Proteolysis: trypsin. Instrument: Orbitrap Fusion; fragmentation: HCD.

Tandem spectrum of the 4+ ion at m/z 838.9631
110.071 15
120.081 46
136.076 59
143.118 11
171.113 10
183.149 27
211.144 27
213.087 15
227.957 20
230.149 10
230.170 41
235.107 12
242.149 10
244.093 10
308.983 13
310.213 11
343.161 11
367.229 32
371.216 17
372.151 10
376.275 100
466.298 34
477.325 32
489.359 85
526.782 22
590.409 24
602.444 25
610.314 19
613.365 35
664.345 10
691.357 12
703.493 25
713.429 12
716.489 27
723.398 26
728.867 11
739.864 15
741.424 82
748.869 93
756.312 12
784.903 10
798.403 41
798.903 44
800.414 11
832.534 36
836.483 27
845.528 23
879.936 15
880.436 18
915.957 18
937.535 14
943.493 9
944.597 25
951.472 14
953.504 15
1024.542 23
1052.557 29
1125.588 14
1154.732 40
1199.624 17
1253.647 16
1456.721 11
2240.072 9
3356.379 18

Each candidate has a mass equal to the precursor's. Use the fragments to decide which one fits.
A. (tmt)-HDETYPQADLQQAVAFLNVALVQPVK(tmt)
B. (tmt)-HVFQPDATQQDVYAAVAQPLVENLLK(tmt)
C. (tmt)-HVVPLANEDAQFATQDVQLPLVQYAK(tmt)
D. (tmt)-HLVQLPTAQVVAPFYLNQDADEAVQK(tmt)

B, that is, (tmt)-HVFQPDATQQDVYAAVAQPLVENLLK(tmt). Matched b and y ion counts: 2 for A, 20 for B, 3 for C and 2 for D.

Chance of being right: 0.99
Identified fragments: 376.28 -> y1 | 489.36 -> y2 | 602.44 -> y3 | 716.49 -> y4 | 845.53 -> y5 | 944.60 -> y6 | 1154.73 -> y8 | 367.23 -> b1 | 466.30 -> b2 | 613.37 -> b3 | 741.42 -> b4 | 371.22 -> b4²⁺ | 953.50 -> b6 | 1024.54 -> b7 | 1125.59 -> b8 | 1253.65 -> b9 | 691.36 -> b10²⁺ | 748.87 -> b11²⁺ | 798.40 -> b12²⁺ | 879.94 -> b13²⁺ | 739.86 -> b11-H2O²⁺ | 713.43 -> a4 | 143.12 -> AV-CO internal | 171.11 -> AV internal | 183.15 -> PL-CO internal | 211.14 -> PL internal | 213.09 -> PD internal | 235.11 -> YA internal | 242.15 -> AAV internal | 244.09 -> QD internal | 310.21 -> PLV internal | 343.16 -> QDV internal | 372.15 -> QQD internal | 110.07 -> H immonium | 120.08 -> F immonium | 136.08 -> Y immonium | 230.17 -> whole tag | 798.90 -> b12²⁺ 13C | 880.44 -> b13²⁺ 13C